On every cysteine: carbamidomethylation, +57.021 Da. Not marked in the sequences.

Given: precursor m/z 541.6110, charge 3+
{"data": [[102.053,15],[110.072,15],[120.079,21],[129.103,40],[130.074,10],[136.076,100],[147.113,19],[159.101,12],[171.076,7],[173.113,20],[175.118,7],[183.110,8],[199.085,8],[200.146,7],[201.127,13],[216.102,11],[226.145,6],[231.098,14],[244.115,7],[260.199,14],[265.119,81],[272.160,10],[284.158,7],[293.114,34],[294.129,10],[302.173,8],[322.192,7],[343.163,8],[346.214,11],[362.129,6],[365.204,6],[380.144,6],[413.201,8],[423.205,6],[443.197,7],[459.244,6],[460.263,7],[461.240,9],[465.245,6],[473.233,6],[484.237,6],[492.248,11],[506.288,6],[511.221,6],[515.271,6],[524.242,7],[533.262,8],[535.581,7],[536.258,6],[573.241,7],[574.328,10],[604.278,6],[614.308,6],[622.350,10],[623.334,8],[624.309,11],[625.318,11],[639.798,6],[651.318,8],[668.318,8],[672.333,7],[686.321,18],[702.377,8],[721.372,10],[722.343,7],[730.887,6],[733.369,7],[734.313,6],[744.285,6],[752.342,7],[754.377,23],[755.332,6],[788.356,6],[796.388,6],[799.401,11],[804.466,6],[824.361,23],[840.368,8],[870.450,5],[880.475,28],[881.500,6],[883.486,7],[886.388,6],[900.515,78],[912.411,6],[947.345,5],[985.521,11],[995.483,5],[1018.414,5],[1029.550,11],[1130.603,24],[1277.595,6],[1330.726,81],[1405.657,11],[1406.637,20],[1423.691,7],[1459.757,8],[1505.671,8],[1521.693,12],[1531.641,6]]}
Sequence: YESLTEPTKLDAQK - 99%
PTMs: none
Monoisotopic mass: 1621.8199 Da
Mass error: -5.4 ppm
Explained intensity: 49%
Cleavages seen: 10 of 13
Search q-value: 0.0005
Stretches of unproven order: P7-K9, A12-Q13
Interpreted peaks:
* 102.05 = Imm-E
* 129.10 = y1-H2O
* 136.08 = Imm-Y
* 147.11 = y1
* 183.11 = internal SL-H2O
* 201.13 = internal SL
* 231.10 = internal TE
* 265.12 = a2
* 284.16 = internal SLT-H2O
* 293.11 = b2
* 302.17 = internal SLT
* 346.21 = y3
* 362.13 = b3-H2O
* 380.14 = b3
* 461.24 = y4
* 506.29 = y9-H2O²⁺
* 515.27 = y9²⁺
* 574.33 = y5
* 622.35 = y11²⁺
* 721.37 = y13-H2O²⁺
* 883.49 = y8-NH3
* 900.52 = y8
* 1029.55 = y9
* 1130.60 = y10
* 1277.60 = b11
* 1330.73 = y12
* 1459.76 = y13

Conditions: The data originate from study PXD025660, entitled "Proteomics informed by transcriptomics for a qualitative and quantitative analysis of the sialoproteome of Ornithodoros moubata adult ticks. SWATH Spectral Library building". Source organism: Ornithodoros moubata. The study characterises the saliva proteome of adult female and male Ornithodoros moubata soft ticks to find candidate antigens for anti-tick vaccines. Three biological replicate saliva pools per sex were analysed by DDA LC-MS/MS and SWATH-MS, with a pooled sample used to build the SWATH spectral library. This dataset holds the library-building run. The sample: material: saliva; time: adult, newly moulted, 4 months old; treatment: pilocarpine-stimulated salivation. Digestion protease: trypsin. The mass spectrometer was TripleTOF 6600.